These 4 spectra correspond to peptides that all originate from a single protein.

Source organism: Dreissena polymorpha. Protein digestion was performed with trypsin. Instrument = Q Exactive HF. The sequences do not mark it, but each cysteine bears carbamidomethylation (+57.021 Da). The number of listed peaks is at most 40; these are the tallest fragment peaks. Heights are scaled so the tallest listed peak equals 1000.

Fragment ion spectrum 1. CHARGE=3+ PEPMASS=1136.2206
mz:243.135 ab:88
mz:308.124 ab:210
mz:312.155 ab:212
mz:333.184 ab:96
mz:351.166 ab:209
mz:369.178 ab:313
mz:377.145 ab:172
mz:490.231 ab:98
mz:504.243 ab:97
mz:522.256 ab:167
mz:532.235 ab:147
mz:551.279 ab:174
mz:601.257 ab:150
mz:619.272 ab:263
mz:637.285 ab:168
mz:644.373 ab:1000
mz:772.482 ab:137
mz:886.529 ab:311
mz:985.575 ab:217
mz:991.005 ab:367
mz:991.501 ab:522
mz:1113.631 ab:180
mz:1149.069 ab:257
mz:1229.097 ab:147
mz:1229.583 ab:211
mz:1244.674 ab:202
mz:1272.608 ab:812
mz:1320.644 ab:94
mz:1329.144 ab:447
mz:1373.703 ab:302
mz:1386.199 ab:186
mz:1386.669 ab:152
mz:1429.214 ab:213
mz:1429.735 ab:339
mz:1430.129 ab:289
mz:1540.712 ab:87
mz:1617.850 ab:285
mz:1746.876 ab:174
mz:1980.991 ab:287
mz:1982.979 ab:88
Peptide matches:
1. EISGYSIISCSQTPHEMIEMQVNKPLTTGR (confidence 0.99)
Marked peaks: b2 (243.135); internal SGY (308.124); b3-H2O (312.155); y3 (333.184); b4-H2O (369.178); b5-H2O (532.235); b6-H2O (619.272); b6 (637.285); y6 (644.373); y7 (772.482); y9 (985.575); y17^2 (991.005); y17^2 iso1 (991.501); y10 (1113.631); y20^2 (1149.069); y21^2 (1229.097); y11 (1244.674); y22^2 (1272.608); y23-NH3^2 (1320.644); y23^2 (1329.144); y12 (1373.703); y25^2 (1429.214); y14 (1617.850); y15 (1746.876); y17 (1980.991)

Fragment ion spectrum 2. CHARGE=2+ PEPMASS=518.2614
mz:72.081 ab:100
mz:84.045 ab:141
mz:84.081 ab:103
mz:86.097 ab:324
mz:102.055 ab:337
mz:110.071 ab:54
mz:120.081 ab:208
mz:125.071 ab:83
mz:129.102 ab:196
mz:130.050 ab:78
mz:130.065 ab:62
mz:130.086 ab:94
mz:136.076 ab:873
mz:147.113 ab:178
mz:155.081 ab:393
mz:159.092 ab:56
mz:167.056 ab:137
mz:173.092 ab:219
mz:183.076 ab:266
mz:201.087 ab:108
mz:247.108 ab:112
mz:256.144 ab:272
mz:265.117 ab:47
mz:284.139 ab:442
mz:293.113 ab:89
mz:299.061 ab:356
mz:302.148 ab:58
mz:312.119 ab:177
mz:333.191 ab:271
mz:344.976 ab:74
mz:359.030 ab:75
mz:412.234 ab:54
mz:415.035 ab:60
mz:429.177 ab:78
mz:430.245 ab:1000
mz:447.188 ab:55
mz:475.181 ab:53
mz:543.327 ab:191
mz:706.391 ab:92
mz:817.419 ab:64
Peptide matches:
1. EAEYLPWK (confidence 0.99)
Marked peaks: Imm-E-H2O (84.045); Imm-K-NH3 (84.081); Imm-L/I (86.097); a1 (102.055); y1-H2O (129.102); y1-NH3 (130.086); Imm-Y (136.076); y1 (147.113); Imm-W (159.092); a2 (173.092); b2-H2O (183.076); b2 (201.087); internal PW-CO (256.144); internal EY-CO (265.117); internal PW (284.139); internal EY (293.113); b3-H2O (312.119); y2 (333.191); y3-H2O (412.234); y3 (430.245); b4-H2O (475.181); y4 (543.327); y5 (706.391); y6-H2O (817.419)

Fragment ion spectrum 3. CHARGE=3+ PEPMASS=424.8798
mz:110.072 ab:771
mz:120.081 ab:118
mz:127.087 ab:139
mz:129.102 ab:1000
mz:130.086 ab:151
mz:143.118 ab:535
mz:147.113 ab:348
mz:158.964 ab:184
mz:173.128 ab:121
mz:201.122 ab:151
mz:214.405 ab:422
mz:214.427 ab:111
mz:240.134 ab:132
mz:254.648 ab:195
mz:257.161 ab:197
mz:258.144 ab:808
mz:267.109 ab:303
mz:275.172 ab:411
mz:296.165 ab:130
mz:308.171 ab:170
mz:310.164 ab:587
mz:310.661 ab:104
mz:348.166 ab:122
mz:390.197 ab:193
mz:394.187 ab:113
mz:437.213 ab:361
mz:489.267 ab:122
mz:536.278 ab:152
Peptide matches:
1. GIHEVM[+15.9949]TVDQK (confidence 0.99)
Marked peaks: Imm-H (110.072); y1-H2O (129.102); y1-NH3 (130.086); a2 (143.118); y1 (147.113); internal TV-CO (173.128); internal TV (201.122); y2-H2O (257.161); y2-NH3 (258.144); internal HE (267.109); y2 (275.172); b3 (308.171); y3 (390.197); b4 (437.213); y4 (489.267); b5 (536.278)

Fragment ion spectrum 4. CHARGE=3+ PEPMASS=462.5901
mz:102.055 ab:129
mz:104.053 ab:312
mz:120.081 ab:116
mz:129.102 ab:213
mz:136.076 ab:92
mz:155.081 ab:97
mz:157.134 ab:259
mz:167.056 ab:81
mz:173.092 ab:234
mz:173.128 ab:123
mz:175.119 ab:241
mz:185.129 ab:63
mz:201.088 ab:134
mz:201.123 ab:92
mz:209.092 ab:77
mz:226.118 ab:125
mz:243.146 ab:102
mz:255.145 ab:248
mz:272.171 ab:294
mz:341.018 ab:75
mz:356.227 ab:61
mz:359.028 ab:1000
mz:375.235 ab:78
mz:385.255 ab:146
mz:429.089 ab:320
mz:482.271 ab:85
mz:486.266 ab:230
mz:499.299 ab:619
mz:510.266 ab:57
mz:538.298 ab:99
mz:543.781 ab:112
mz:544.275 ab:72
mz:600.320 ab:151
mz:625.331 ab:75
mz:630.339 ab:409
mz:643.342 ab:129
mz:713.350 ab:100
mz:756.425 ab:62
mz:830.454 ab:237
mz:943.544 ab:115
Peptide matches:
1. AENKISIMNLPR (confidence 0.99)
Marked peaks: Imm-E (102.055); Imm-M (104.053); a2 (173.092); internal IS-CO (173.128); y1 (175.119); b2 (201.088); internal IS (201.123); internal NK (243.146); y2-NH3 (255.145); y2 (272.171); internal NKI (356.227); y3 (385.255); y4-NH3 (482.271); y4 (499.299); b5-H2O (538.298); b6-H2O (625.331); y5 (630.339); b6 (643.342); b7 (756.425); y7 (830.454); y8 (943.544)

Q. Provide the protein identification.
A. Aminopeptidase (DPMN_193970, A0A9D3Y1E4).

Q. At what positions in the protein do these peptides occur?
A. EISGYSIISCSQTPHEMIEMQVNKPLTTGR (184-213), AENKISIMNLPR (281-292), GIHEVMTVDQK (478-488), EAEYLPWK (731-738).

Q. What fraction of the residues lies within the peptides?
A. 61 out of 987 residues (6%).